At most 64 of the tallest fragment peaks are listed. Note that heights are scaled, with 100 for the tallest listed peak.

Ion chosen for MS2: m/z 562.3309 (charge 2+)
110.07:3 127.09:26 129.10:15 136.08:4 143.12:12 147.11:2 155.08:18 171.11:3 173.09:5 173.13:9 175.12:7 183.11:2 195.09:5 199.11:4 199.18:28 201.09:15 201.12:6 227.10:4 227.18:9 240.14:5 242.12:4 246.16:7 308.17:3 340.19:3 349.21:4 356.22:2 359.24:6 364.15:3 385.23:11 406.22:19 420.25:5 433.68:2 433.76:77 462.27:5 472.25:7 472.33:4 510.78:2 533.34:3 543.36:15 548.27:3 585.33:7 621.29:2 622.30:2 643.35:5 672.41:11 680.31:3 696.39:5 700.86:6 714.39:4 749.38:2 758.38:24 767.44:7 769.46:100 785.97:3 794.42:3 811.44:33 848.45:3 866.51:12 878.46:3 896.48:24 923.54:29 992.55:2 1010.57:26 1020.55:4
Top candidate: LSGPPEAILAR (confidence 99%)
Modified residues: none | Calculated monoisotopic mass: 1122.6397 Da | Share of listed intensity explained: 65% | Backbone bonds with an ion: 10 of 10 | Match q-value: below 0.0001 | Protein match: Cytosolic protein (C3Y92_14065, A0A4P6HML3) | Protein positions: 14-24 | Neutral mass: 1122.647 Da
Identified fragments: 127.09: int(GP-CO) | 155.08: int(GP) | 173.09: int(EA-CO) | 173.13: a2 | 175.12: y1 | 183.11: b2-H2O | 199.11: int(PE-CO) | 199.18: int(IL-CO) | 201.09: int(EA) | 201.12: b2 | 227.10: int(PE) | 227.18: int(IL) | 240.14: b3-H2O | 242.12: int(SGP) | 246.16: y2 | 359.24: y3 | 385.23: y7 2+ | 433.76: y8 2+ | 462.27: y9 2+ | 472.33: y4 | 543.36: y5 | 672.41: y6 | 769.46: y7 | 866.51: y8 | 923.54: y9 | 992.55: y10-H2O | 1010.57: y10

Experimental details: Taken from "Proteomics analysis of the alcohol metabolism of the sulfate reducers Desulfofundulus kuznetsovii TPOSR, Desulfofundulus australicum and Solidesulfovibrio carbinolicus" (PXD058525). Sample details: material: cells; genotype: wild type; treatment: electron donor: ethanol; dose: 20 mM; medium: sulfate basal medium with cobalt and vitamin B12; time: mid-exponential phase. Protease: trypsin. Which instrument and fragmentation? Orbitrap Exploris 480 and HCD.